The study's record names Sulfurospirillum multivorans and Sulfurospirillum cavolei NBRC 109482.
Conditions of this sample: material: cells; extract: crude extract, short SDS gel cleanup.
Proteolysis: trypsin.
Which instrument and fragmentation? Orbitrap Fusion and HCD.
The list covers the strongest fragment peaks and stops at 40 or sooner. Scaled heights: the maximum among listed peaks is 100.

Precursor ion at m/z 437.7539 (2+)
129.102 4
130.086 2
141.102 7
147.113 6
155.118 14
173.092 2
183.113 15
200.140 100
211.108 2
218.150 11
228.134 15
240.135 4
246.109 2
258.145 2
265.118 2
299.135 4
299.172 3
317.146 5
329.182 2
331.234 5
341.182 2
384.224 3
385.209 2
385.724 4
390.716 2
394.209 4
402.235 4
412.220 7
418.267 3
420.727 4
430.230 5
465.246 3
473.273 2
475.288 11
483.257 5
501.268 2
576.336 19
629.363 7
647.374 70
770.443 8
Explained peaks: 129.102: y1-H2O, 130.086: y1-NH3, 147.113: y1, 173.092: int. AT, 200.140: a2, 211.108: b2-NH3, 218.150: y2, 228.134: b2, 240.135: int. GSL-H2O, 246.109: int. TGS, 258.145: int. GSL, 299.172: b3, 317.146: int. ATGS, 329.182: int. GSLA, 331.234: y3, 418.267: y4, 475.288: y5, 576.336: y6, 629.363: y7-H2O, 647.374: y7
Assignment: NIATGSLAK
Confidence: 0.99
Competing matches: none found
Theoretical neutral mass: 873.4920 Da; Mass error: +1.4 ppm; Cleavages seen: 7 of 8; Stretches of unproven order: N1-I2